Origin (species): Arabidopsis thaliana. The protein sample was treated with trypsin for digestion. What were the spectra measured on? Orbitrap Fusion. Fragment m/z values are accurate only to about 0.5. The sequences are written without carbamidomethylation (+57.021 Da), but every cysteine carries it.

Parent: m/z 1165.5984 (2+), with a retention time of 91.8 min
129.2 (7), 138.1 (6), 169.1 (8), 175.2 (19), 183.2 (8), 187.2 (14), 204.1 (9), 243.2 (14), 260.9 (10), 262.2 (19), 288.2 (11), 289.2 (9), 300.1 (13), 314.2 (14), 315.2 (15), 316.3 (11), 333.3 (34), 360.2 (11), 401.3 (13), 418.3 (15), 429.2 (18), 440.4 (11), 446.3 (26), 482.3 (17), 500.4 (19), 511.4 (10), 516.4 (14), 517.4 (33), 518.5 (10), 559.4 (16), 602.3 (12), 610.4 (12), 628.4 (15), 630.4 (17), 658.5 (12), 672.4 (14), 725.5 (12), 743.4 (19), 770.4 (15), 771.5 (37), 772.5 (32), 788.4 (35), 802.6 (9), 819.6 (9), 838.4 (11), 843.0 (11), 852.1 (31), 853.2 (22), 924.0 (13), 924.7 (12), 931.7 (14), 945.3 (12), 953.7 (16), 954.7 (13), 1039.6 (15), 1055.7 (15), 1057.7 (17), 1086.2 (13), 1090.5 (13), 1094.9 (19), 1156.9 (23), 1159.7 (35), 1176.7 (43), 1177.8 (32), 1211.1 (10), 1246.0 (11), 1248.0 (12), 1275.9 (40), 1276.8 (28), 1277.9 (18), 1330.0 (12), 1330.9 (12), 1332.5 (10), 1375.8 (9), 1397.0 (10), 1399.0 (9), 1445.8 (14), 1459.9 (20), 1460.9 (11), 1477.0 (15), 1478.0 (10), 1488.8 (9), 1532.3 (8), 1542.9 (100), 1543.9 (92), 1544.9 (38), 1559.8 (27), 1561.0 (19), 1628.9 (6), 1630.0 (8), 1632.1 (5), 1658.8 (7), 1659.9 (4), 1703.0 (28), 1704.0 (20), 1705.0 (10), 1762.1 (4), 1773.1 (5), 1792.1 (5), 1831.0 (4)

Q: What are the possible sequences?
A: SVLEAQCPGIVSCADIIALASR
Estimated confidence: high

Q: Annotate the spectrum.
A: 169.1 [b2-H2O], 175.2 [y1], 187.2 [b2], 262.2 [y2], 300.1 [b3], 315.2 [y3-H2O], 333.3 [y3], 401.3 [a4], 429.2 [b4], 446.3 [y4], 482.3 [b5-H2O], 500.4 [b5 or y5-NH3], 517.4 [y5], 518.5 [y5 isotope], 610.4 [b6-H2O], 628.4 [b6], 630.4 [y6], 725.5 [y7-H2O], 743.4 [y7], 770.4 [b7-H2O], 771.5 [b7-NH3], 788.4 [b7], 852.1 [y16++], 1055.7 [b10], 1156.9 [p-H2O++], 1159.7 [y11-NH3], 1176.7 [y11], 1177.8 [y11 isotope], 1275.9 [y12], 1276.8 [y12 isotope], 1445.8 [y14], 1542.9 [y15], 1543.9 [y15 isotope], 1703.0 [y16], 1704.0 [y16 isotope], 1831.0 [y17]

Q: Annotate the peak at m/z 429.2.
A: m/z 429.2 is b4: the first 4 residues (SVLE), charge 1+.

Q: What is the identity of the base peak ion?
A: m/z 1542.9 is labelled y15, which refers to the last 15 residues (PGIVSCADIIALASR), charge 1+.

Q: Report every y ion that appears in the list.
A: y1, y2, y3, y4, y5, y6, y7, y11, y12, y14, y15, y16 and y17.